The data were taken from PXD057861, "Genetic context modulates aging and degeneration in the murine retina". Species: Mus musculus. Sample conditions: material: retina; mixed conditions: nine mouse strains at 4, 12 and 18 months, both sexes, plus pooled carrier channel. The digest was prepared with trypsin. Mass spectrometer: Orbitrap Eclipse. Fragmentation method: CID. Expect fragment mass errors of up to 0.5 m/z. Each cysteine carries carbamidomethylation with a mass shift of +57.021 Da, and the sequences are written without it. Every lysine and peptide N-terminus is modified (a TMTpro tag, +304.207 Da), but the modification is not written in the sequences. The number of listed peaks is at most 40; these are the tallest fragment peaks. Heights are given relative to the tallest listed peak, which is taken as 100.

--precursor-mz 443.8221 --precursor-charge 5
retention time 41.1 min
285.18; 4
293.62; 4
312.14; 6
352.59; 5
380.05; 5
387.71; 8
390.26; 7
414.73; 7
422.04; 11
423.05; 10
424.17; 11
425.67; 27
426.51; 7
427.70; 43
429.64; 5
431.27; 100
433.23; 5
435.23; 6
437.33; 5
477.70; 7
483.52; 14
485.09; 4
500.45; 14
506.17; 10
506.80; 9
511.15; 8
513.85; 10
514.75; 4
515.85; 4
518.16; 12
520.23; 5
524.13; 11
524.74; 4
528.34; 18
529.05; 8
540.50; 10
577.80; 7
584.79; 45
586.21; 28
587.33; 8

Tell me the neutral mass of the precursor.
2214.074 Da, found by subtracting 1.00728 from the m/z and multiplying the difference by 5.

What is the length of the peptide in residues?
Its length is 15 residues.

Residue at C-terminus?
Residue: arginine (R).

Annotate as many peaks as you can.
312.14 y2 | 586.21 y4 | 524.13 y8²⁺ | 528.34 b6²⁺ | 584.79 b7²⁺ | 424.17 a1 | 587.33 y4 13C

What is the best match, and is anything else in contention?
M(ox)HESLHLFNSICNHR, 95%

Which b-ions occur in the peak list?
b6 and b7.

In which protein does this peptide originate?
Guanine nucleotide-binding protein G(t) subunit alpha-1 (Gnat1, P20612), residues 239 to 253.